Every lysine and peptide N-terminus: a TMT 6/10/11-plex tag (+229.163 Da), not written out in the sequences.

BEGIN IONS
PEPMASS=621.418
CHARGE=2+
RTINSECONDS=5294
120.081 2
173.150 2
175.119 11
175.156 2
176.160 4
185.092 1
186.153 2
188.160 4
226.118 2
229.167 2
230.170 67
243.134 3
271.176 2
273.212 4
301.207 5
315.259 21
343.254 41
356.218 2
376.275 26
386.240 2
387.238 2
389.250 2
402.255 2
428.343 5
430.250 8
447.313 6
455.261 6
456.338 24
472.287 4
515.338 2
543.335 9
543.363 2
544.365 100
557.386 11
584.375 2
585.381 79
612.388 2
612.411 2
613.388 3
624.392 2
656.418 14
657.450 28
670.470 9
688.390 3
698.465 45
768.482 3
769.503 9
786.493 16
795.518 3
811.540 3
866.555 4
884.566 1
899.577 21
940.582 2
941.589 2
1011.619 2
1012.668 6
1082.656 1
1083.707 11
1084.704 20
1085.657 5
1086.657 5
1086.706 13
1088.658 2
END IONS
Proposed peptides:
  LLELPAK - very high, 99%
Formula: C53[13C]8H106N10[15N]2O14 | Calculated mass: 1240.8161 Da | Intensity explained: 73% | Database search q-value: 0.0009 | Protein: NuA4 complex subunit EAF3 homolog (MRG15, Q9Y0I1) | Neutral mass: 1240.821 Da | Order not shown by the fragments: none
Peak assignments:
* 376.275 = y1
* 447.313 = y2
* 544.365 = y3
* 657.450 = y4
* 786.493 = y5
* 899.577 = y6
* 343.254 = b1
* 456.338 = b2
* 585.381 = b3
* 698.465 = b4
* 795.518 = b5
* 866.555 = b6
* 768.482 = y5-H2O
* 315.259 = a1
* 428.343 = a2
* 557.386 = a3
* 670.470 = a4
* 612.411 = prec-H2O++
* 243.134 = internal LE
* 356.218 = internal LEL
* 230.170 = cleaved tag

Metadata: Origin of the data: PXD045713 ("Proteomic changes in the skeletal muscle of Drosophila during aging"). Sample: Drosophila melanogaster. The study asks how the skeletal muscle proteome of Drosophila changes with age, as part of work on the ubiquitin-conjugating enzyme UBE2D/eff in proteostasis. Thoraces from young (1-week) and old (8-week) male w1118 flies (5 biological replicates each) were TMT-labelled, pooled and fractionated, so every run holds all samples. Conditions of this sample: run type: fraction series; strain: w1118; material: thorax (skeletal muscle), male; mixed conditions: age 1 week and 8 weeks; fraction: 6. Protease: trypsin. Fragment spectra were generated by HCD and measured on Orbitrap Fusion.